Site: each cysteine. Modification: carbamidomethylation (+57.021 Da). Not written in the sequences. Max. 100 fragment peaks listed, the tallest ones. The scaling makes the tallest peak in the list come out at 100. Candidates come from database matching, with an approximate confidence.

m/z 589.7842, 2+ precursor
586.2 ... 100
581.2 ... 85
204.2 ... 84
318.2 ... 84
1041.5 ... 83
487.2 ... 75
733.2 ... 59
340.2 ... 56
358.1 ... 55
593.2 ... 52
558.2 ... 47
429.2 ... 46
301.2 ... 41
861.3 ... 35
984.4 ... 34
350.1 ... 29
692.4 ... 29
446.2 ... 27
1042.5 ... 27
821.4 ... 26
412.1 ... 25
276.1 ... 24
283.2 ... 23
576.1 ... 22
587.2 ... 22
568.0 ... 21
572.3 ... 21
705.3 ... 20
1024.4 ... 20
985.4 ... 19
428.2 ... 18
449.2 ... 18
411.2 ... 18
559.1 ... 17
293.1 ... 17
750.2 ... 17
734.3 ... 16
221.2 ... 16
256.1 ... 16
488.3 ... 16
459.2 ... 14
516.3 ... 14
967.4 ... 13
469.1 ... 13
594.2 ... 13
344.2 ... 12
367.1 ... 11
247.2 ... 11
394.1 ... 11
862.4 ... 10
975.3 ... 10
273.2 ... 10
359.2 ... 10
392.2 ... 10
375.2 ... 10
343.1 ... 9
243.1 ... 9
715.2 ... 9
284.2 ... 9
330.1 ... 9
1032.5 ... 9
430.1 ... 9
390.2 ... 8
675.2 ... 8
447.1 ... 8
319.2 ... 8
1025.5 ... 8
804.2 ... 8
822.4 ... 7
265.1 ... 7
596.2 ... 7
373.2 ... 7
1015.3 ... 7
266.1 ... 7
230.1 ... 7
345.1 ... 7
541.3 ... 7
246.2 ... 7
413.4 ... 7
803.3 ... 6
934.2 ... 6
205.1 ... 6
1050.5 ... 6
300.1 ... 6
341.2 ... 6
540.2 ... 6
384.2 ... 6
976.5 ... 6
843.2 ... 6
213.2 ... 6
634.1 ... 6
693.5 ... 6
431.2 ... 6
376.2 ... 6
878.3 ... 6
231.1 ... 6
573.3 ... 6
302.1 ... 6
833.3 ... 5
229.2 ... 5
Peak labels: {"y2": 204.2, "y3": 318.2, "y4": 446.2, "y5": 593.2, "y6": 692.4, "y7": 821.4, "y7++": 411.2, "y8": 984.4, "y9": 1041.5, "b3": 358.1, "b4": 487.2, "b5": 586.2, "b6": 733.2, "b7": 861.3, "b8": 975.3, "b9": 1032.5, "y3-H2O": 300.1, "y4-H2O": 428.2, "y4-NH3": 429.2, "y8-NH3": 967.4, "y9-NH3": 1024.4, "b3-H2O": 340.2, "b4-H2O": 469.1, "b6-H2O": 715.2, "b9-NH3": 1015.3, "a3": 330.1, "a4": 459.2, "a6": 705.3, "b3 13C": 359.2, "y4-NH3 13C": 430.1, "y4 13C": 447.1, "b4 13C": 488.3, "b5 13C": 587.2, "y5 13C": 594.2, "y6 13C": 693.5, "b6 13C": 734.3, "y7 13C": 822.4, "b7 13C": 862.4, "b8 13C": 976.5, "y8 13C": 985.4, "y9-NH3 13C": 1025.5, "y9 13C": 1042.5}
Hits:
1) HGYEVFQNGK | firm
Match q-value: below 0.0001
Taxon: Bacillus subtilis
Precursor neutral mass: 1177.554 Da

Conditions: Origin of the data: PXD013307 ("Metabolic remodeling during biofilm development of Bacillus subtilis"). The origin of the sample is Bacillus subtilis subsp. subtilis NCIB 3610 = ATCC 6051 = DSM 10. Digestion: trypsin. Spectra were acquired by HCD fragmentation. Fragment m/z values are accurate only to about 0.5.